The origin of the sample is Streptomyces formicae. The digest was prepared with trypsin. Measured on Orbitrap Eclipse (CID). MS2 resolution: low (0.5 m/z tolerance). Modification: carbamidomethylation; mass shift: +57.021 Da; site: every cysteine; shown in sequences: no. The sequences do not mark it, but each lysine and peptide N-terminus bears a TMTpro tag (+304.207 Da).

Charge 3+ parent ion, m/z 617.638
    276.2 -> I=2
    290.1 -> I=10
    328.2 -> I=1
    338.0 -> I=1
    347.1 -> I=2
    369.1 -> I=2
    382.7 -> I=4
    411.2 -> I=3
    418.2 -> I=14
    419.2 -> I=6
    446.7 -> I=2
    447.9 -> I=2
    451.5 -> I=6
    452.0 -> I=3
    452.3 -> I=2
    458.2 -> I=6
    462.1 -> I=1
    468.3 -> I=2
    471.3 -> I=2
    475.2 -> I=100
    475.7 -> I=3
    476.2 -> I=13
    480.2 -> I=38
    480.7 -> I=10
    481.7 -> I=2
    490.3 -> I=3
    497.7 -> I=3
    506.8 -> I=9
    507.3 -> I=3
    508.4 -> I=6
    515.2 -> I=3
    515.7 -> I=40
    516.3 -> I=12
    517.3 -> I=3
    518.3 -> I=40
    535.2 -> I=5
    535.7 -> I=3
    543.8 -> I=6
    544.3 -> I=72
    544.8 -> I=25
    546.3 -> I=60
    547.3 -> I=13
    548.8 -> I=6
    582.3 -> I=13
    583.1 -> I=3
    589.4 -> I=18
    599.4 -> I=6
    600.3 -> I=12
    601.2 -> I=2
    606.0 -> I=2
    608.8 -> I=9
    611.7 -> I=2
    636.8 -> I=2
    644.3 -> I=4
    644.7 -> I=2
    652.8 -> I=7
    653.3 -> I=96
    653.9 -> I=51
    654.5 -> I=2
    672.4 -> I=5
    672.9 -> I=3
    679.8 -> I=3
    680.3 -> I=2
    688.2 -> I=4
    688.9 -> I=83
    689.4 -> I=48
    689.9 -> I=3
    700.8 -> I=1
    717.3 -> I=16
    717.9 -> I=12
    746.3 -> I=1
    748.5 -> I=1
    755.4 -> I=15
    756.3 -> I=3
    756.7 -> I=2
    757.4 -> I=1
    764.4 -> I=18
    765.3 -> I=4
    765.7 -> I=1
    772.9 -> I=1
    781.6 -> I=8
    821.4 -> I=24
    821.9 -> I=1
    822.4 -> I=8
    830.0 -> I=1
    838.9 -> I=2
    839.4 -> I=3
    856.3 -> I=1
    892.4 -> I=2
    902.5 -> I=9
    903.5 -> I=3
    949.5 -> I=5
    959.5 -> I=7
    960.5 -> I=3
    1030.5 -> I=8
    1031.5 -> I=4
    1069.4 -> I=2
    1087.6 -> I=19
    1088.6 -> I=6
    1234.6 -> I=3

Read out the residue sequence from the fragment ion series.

From precursor m/z 617.638 and charge 3+, the neutral mass comes to 1849.892 Da.

y series (read from the C-terminus; start 19.018, water plus a proton):
y2 290.1: +271.1 = a gap, perhaps D + R
y3 418.2: +128.1 = Q
y4 475.2: +57.0 = G
y5 546.3: +71.1 = A
y7 764.4: +218.1 = a gap, perhaps A + F, or A + M(+15.99), or M + S
y8 821.4: +57.0 = G
y9 892.4: +71.0 = A
y10 949.5: +57.1 = G
Final y -> MH+: 901.4 = an unread stretch

Series: b; read from: N-terminus; start: a proton (1.007):
b1 468.3: +467.3 = Y with the terminal +304.21
b(n) 755.4: +287.1 = a gap, perhaps M + R, or T + W
b(n) 902.5: +147.1 = F
b(n) 959.5: +57.0 = G
b(n) 1030.5: +71.0 = A
b(n) 1087.6: +57.1 = G
b(n) 1234.6: +147.0 = F

The complement of y 546.3 lies 71.0 from b 1234.6: A

Combined: Y[287.1 Da]FGAGFAAGQ[271.1 Da]. These steps give only the mass of each gap.

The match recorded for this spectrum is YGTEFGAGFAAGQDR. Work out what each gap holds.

287.1 Da is GTE, whose residues add up to 287.112.
271.1 Da is DR, whose residues add up to 271.128.
Whole peptide: calculated 1849.892 Da, measured 1849.892.

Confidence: 99%
Ions assigned: 475.2 y_4+, 653.3 b_10++, 688.9 b_11++, 544.3 b_8++, 546.3 y_5+, 515.7 b_7++, 480.2 b_6++, 821.4 y_8+, 1087.6 b_8+, 764.4 y_7+, 717.3 b_12++, 755.4 b_4+, 418.2 y_3+, 547.3 y_5+ isotope, 600.3 y_6-NH3+, 290.1 y_2+, 608.8 b_9-H2O++, 506.8 b_7-H2O++, 902.5 b_5+, 1030.5 b_7+, 781.6 b_13++, 959.5 b_6+, 548.8 y_11++, 458.2 y_4-NH3+, 1088.6 b_8+ isotope, 949.5 y_10+, 382.7 y_7++, 765.3 y_7+ isotope, 1031.5 b_7+ isotope, 411.2 y_8++, 903.5 b_5+ isotope, 756.3 b_4+ isotope, 960.5 b_6+ isotope, 1234.6 b_9+, 446.7 y_9++, 468.3 b_1+, 838.9 b_14++, 892.4 y_9+, 601.2 y_6-NH3+ isotope